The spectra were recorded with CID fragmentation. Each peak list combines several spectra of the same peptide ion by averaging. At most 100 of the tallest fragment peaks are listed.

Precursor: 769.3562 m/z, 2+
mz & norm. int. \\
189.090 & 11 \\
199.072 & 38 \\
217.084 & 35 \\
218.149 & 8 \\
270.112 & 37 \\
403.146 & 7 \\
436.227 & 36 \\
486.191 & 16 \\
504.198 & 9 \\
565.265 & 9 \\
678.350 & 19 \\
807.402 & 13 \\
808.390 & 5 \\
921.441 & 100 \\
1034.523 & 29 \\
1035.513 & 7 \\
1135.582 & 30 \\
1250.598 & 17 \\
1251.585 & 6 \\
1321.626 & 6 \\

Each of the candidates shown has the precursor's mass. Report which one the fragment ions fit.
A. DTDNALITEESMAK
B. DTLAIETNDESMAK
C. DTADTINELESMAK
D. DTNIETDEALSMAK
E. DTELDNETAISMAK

Choose C, DTADTINELESMAK. Count of matched b and y ions: 5 for A, 5 for B, 13 for C, 4 for D and 4 for E.

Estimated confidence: near certain, 99%
Peak identities:
ion	m/z
a_2	189.09
b_2-18	199.07
b_2	217.08
y_2	218.15
b_3-18	270.11
b_4	403.15
y_4	436.23
b_5-18	486.19
b_5	504.20
y_5	565.27
y_6	678.35
y_7	807.40
y_8	921.44
y_9	1034.52
y_9 isotope	1035.51
y_10	1135.58
y_11	1250.60
y_11 isotope	1251.59
y_12	1321.63